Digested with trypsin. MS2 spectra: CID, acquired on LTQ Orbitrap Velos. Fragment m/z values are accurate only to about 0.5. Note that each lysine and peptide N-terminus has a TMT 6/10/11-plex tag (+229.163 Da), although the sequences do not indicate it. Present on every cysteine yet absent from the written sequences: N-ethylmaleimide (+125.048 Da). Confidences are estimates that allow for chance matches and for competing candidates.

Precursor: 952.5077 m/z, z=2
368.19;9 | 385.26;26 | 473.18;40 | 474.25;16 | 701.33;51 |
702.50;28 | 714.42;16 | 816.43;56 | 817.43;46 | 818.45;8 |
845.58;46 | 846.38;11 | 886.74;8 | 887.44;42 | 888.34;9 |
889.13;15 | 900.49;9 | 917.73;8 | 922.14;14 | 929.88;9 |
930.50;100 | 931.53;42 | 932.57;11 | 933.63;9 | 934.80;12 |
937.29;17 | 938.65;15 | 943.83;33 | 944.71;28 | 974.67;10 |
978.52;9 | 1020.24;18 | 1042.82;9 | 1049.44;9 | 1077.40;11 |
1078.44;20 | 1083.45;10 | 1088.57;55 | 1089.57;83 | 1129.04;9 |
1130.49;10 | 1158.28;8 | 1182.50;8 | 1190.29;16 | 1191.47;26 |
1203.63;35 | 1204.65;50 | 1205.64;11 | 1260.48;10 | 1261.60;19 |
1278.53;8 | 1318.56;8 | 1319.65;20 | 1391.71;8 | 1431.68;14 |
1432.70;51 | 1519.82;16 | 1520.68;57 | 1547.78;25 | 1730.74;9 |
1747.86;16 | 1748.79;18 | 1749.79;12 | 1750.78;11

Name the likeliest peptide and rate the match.
QDLDDNFISLEPLR [0.99]

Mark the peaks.
930.50 b6
816.43 b5
1088.57 y9
701.33 b4
931.53 b6 M+1
473.18 b2
1203.63 y10
943.83 precursor-H2O++
702.50 b4 M+1
385.26 y3
474.25 b2 M+1
1519.82 b11
714.42 y6
1431.68 y12
1077.40 b7
974.67 y8
368.19 y3-NH3
1318.56 y11

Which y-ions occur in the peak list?
y3, y6, y8, y9, y10, y11 and y12.

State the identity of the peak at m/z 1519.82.
m/z 1519.82: b11, the first 11 residues (QDLDDNFISLE), charge 1+.

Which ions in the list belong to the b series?
b2, b4, b5, b6, b7 and b11.